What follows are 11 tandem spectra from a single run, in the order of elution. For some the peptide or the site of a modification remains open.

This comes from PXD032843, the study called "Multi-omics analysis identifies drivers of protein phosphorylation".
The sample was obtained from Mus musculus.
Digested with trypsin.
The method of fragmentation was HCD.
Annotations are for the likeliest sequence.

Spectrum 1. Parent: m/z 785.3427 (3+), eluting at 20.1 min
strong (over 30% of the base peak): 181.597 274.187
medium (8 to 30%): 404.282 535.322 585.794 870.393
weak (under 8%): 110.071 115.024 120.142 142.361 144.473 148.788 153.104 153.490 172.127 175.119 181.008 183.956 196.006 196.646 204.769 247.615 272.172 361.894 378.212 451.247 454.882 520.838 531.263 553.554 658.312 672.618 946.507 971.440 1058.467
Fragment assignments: 175.119 y1 +R | 274.187 y2 +V | 404.282 b1 +[+304.2071]-V | 535.322 b2 +M | 451.247 b5++ +HTQ | 531.263 b6++ +C[+57.0215] | 658.312 y6-H3PO4 | 870.393 y8-H3PO4 | 971.440 y9-H3PO4 | 1058.467 y10-H3PO4 | 378.212 b4-H2O++ | 110.071 immonium H
Potential peptides:
* [+304.2071]-VMHTQC[+57.0215]HSTPDS[+79.9663]AEDVR	firm, 99%
Elemental formula: C86[13C]7H150N27[15N]2O36PS2; Theoretical neutral mass: 2353.0153 Da; Intensity explained: 36%; Protein: Alpha-2-HS-glycoprotein (Ahsg, P29699); Taxon: Mus musculus; Observed mass: 2353.006 Da

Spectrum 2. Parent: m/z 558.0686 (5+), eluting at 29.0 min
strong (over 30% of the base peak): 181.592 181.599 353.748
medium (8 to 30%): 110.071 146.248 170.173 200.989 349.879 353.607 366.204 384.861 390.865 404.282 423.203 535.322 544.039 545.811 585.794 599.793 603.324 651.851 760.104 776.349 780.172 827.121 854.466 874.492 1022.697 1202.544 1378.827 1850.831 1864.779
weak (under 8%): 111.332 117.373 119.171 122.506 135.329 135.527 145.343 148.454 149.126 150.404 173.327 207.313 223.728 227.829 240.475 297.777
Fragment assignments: 353.748 y3++ +VRK[+304.2071] | 404.282 b1 +[+304.2071]-V | 535.322 b2 +M | 599.793 b7++ | 545.811 y7-H3PO4++ | 585.794 y7-H2O++ | 603.324 y8-H3PO4++ | 651.851 y9-H3PO4++ | 110.071 immonium H
Potential peptides:
* [+304.2071]-VMHTQC[+57.0215]HSTPDS[+79.9663]AEDVRK[+304.2071]	good, 90%
Elemental formula: C100[13C]14H187N30[15N]4O40PS2; Theoretical neutral mass: 2785.3174 Da; Intensity explained: 31%; Protein: Alpha-2-HS-glycoprotein (Ahsg, P29699); Taxon: Mus musculus; Observed mass: 2785.307 Da

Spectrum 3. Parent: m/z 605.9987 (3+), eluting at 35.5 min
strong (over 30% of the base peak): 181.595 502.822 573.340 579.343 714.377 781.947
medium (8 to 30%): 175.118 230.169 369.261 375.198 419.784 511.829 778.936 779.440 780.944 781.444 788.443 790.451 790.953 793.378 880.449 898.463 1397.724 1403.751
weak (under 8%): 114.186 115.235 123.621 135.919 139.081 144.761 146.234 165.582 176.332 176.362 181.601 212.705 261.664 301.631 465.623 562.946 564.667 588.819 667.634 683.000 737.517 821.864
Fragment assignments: 175.118 y1 +R | 375.198 y3 +AE | 714.377 y6 +PIE | 737.517 b1 +[+304.2071]-K[+304.2071] | 369.261 b1++ | 419.784 b2++ +T | 880.449 y8-H3PO4 | 502.822 b4-H3PO4++ | 573.340 p-H3PO4+++
Potential peptides:
* [+304.2071]-K[+304.2071]TPS[+79.9663]PIEAER	good, 90%
* [+304.2071]-K[+304.2071]T[+79.9663]PSPIEAER	speculative, 5%
Elemental formula: C64[13C]14H133N16[15N]4O26P; Theoretical neutral mass: 1814.9789 Da; Intensity explained: 33%; Protein: Titin (Ttn, A2ASS6); Taxon: Mus musculus; Observed mass: 1814.974 Da

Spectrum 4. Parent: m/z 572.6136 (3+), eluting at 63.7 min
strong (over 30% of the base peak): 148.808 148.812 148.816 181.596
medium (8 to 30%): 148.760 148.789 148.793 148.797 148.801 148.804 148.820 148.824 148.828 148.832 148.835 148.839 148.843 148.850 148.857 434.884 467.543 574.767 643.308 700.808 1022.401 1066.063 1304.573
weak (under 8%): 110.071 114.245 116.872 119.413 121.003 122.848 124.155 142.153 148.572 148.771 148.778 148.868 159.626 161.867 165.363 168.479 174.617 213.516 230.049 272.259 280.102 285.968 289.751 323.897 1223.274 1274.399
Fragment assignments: 574.767 b6++ | 643.308 b7++ +H | 700.808 b8++ +D | 110.071 immonium H
Potential peptides:
* [+304.2071]-Y[+79.9663]RSIDEHDAII	good, 90%
Elemental formula: C66[13C]7H116N17[15N]2O26P; Theoretical neutral mass: 1714.8252 Da; Intensity explained: 5%; Protein: Porimin (Tmem123, Q91Z22); Taxon: Mus musculus; Observed mass: 1714.819 Da

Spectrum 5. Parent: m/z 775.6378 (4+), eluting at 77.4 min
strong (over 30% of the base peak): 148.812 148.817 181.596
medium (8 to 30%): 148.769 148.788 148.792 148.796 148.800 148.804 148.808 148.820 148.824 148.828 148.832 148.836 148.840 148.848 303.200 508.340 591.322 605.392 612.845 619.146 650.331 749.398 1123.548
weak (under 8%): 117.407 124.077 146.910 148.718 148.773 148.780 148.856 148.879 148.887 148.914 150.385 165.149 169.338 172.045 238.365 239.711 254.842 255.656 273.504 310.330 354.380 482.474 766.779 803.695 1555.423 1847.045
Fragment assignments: 508.340 y2 +GK[+304.2071] | 605.392 y3 +P | 303.200 y3++ | 650.331 b3 +[+304.2071]-DET | 749.398 b4 +V | 1123.548 b8 | 612.845 y10-H3PO4++
Potential peptides:
* [+304.2071]-DETVGTTDLQQGIDPGAVS[+79.9663]PEPGK[+304.2071]	good, 90%
Elemental formula: C117[13C]14H214N29[15N]4O50P; Theoretical neutral mass: 3098.5306 Da; Intensity explained: 12%; Protein: Myosin light chain kinase 3 (Mylk3, Q3UIZ8); Taxon: Mus musculus; Observed mass: 3098.522 Da

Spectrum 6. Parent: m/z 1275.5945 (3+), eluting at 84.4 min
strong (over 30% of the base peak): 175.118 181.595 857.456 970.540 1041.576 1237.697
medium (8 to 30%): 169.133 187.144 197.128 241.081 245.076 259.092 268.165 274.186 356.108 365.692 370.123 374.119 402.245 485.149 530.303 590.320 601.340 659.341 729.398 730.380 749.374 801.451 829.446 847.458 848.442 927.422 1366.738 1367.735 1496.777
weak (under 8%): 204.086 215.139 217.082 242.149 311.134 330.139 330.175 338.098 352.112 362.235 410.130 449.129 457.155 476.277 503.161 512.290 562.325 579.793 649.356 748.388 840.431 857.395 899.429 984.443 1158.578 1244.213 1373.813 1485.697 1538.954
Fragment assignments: 175.118 y1 +R | 274.186 y2 +V | 402.245 y3 +Q | 530.303 y4 +Q | 601.340 y5 +A | 729.398 y6 +Q | 857.456 y7 +Q | 970.540 y8 +L | 1041.576 y9 +A | 1237.697 y11 +PV | 1366.738 y12 +E | 748.388 y13++ +E | 362.235 b1 +[+304.2071]-G | 476.277 b2 +N | 590.320 b3 +N | 927.422 b6 +S[+79.9663]AV | 984.443 b7 +G | 512.290 y4-H2O | 840.431 y7-NH3 | 659.341 b4-H3PO4 | 730.380 b5-H3PO4 | 829.446 b6-H3PO4 | 1158.578 b10-H3PO4 | 562.325 a3 | 899.429 a6 | 169.133 internal PV-CO | 187.144 internal LT-CO | 197.128 internal PV | 215.139 internal LT | 217.082 internal ED-CO | 241.081 internal EE-H2O | 242.149 internal LQ | 245.076 internal ED | 259.092 internal EE | 268.165 internal PVA | 330.139 internal GSNA | 356.108 internal EED-H2O | 374.119 internal EED | 503.161 internal EEDE | 1367.735 y12 M+1
Potential peptides:
* [+304.2071]-GNNS[+79.9663]AVGSNADLTIEEDEEEEPVALQQAQQVR	firm, 99%
Elemental formula: C148[13C]7H252N43[15N]2O65P; Theoretical neutral mass: 3823.7710 Da; Intensity explained: 72%; Protein: Caveolae-associated protein 2 (Cavin2, Q63918); Taxon: Mus musculus; Observed mass: 3823.762 Da

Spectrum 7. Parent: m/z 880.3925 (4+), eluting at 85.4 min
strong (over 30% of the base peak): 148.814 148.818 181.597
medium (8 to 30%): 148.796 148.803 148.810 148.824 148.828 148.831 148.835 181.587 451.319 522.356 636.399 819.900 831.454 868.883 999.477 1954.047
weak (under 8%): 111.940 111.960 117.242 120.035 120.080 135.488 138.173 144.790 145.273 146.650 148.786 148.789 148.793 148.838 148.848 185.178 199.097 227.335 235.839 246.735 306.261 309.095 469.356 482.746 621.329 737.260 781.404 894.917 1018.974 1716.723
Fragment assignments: 451.319 y1 +K[+304.2071] | 522.356 y2 +A | 636.399 y3 +N | 621.329 b3 +[+304.2071]-MGQ | 868.883 b14-H3PO4++ | 120.080 immonium F
Potential peptides:
* [+304.2071]-MGQAGS[+79.9663]TISNS[+79.9663]HAQPFDFPDDSQNAK[+304.2071]	speculative, 15%
* [+304.2071]-MGQAGS[+79.9663]TIS[+79.9663]NSHAQPFDFPDDSQNAK[+304.2071]	speculative, 10%
* [+304.2071]-MGQAGS[+79.9663]T[+79.9663]ISNSHAQPFDFPDDSQNAK[+304.2071]	speculative, 10%
* [+304.2071]-MGQAGST[+79.9663]ISNS[+79.9663]HAQPFDFPDDSQNAK[+304.2071]	speculative, 5%
* another sequence or form	tentative, 60%
Observed mass: 3517.541 Da

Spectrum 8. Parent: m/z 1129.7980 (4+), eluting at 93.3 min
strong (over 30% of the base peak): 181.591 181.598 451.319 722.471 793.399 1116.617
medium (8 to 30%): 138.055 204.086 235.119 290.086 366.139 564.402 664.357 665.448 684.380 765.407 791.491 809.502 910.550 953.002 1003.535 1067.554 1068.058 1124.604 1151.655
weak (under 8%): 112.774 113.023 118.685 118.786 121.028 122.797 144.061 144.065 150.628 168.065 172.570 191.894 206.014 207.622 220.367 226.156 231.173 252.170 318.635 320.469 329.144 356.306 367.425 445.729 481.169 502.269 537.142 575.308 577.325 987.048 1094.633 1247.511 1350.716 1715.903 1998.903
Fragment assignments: 451.319 y1 +K[+304.2071] | 564.402 y2 +L | 665.448 y3 +T | 722.471 y4 +G | 809.502 y5 +S | 910.550 y6 +T | 1094.633 y8 +PS | 1151.655 y9 +G | 577.325 b4 | 664.357 b5 +S | 793.399 b6 +E | 1003.535 b8 +PL | 1116.617 b9 +L | 953.002 b16++ | 1067.554 b18++ +TQ | 791.491 y5-H2O | 765.407 a6 | 235.119 internal PH | 329.144 internal QAE | 1068.058 b18++ M+1
Potential peptides:
* [+304.2071]-SGGASEPLLPHQPSLETQLYC[+57.0215]GQAEGGS[+79.9663]EGPSTSGTLK[+304.2071]	tentative, 60%
* [+304.2071]-SGGASEPLLPHQPSLETQLY[+79.9663]C[+57.0215]GQAEGGSEGPSTSGTLK[+304.2071]	speculative, 20%
* [+304.2071]-SGGASEPLLPHQPSLET[+79.9663]QLYC[+57.0215]GQAEGGSEGPSTSGTLK[+304.2071]	speculative, 5%
* another sequence or form	speculative, 15%
Protein: Band 3 anion transport protein (Slc4a1, P04919); Taxon: Mus musculus; Observed mass: 4515.163 Da

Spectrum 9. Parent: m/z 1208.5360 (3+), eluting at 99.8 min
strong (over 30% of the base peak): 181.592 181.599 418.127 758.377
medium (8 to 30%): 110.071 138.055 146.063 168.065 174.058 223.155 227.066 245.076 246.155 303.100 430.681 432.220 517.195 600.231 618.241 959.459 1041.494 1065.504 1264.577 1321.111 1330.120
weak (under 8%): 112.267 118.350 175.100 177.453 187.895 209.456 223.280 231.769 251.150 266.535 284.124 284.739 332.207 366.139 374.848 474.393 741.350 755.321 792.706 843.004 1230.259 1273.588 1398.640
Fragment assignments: 246.155 y2 +AR | 432.220 y4 +GE | 758.377 y7 +PTQ | 1041.494 y10 +GPE | 174.058 b1 +[+42.0106]-M | 303.100 b2 +E | 418.127 b3 +D | 517.195 b4 +V | 618.241 b5 +T | 741.350 y7-NH3 | 600.231 b5-H2O | 146.063 a1 | 284.124 internal PDA | 110.071 immonium H
Potential peptides:
* [+42.0106]-MEDVTLHIVERPYS[+79.9663]GFPDASSEGPEPTQGEAR	speculative, 25%
* [+42.0106]-MEDVTLHIVERPYSGFPDASS[+79.9663]EGPEPTQGEAR	speculative, 25%
* [+42.0106]-MEDVTLHIVERPYSGFPDAS[+79.9663]SEGPEPTQGEAR	speculative, 25%
* [+42.0106]-MEDVTLHIVERPY[+79.9663]SGFPDASSEGPEPTQGEAR	speculative, 5%
* another sequence or form	speculative, 20%
Protein: Caveolae-associated protein 1 (Cavin1, O54724); Taxon: Mus musculus; Observed mass: 3622.586 Da

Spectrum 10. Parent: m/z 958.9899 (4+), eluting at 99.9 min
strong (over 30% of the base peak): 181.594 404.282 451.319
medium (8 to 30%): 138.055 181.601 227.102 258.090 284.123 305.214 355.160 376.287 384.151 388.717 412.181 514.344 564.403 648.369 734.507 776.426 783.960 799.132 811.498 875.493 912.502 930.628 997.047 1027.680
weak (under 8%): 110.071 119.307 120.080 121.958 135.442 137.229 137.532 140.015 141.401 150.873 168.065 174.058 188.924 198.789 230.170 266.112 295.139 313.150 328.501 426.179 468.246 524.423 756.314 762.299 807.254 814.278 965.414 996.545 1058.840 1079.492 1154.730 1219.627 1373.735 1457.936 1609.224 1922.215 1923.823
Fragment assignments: 451.319 y1 +K[+304.2071] | 564.403 y2 +I | 734.507 y4 +GL | 930.628 y6 +PV | 1027.680 y7 +P | 514.344 y7++ | 404.282 b1 +[+304.2071]-V | 648.369 b3 +PM[+15.9949] | 776.426 b5 +AG | 875.493 b6 +V | 1219.627 b10 | 783.960 y13-H3PO4++ | 912.502 y15-H3PO4++ | 996.545 y17-H3PO4++ | 811.498 b6-CH4SO | 376.287 a1 | 227.102 internal PE | 258.090 internal PC[+57.0215] | 266.112 internal EGP-H2O | 284.123 internal EGP | 295.139 internal PSQ-H2O | 313.150 internal PSQ | 355.160 internal PEQ | 412.181 internal GPEQ | 426.179 internal PAPC[+57.0215] | 468.246 internal PEQL | 305.214 cleaved tag | 997.047 y17-H3PO4++ M+1
Potential peptides:
* [+304.2071]-VPM[+15.9949]AGVGGTEGPEQLPAPC[+57.0215]PSQTGS[+79.9663]PPVGLIK[+304.2071]	tentative, 60%
* [+304.2071]-VPM[+15.9949]AGVGGTEGPEQLPAPC[+57.0215]PS[+79.9663]QTGSPPVGLIK[+304.2071]	speculative, 20%
* [+304.2071]-VPM[+15.9949]AGVGGTEGPEQLPAPC[+57.0215]PSQT[+79.9663]GSPPVGLIK[+304.2071]	speculative, 10%
Protein: Ataxin-2-like protein (Atxn2l, Q7TQH0); Taxon: Mus musculus; Observed mass: 3831.930 Da

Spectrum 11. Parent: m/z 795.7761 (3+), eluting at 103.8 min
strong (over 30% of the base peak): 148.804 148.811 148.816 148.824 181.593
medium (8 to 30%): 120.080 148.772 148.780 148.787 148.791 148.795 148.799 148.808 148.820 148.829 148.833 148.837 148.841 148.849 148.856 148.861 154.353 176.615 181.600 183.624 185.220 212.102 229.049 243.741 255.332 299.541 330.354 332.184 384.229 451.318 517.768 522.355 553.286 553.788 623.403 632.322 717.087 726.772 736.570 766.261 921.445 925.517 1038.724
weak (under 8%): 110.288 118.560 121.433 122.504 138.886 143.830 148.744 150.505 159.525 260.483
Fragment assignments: 451.318 y1 +K[+304.2071] | 522.355 y2 +A | 623.403 y3 +T | 921.445 b5
Potential peptides:
* [+304.2071]-QETEEIAASMVVVATAK[+304.2071]	good, 90%
Elemental formula: C91[13C]14H179N21[15N]4O34S; Theoretical neutral mass: 2384.3118 Da; Intensity explained: 9%; Protein: Titin (Ttn, A2ASS6); Taxon: Mus musculus; Observed mass: 2384.306 Da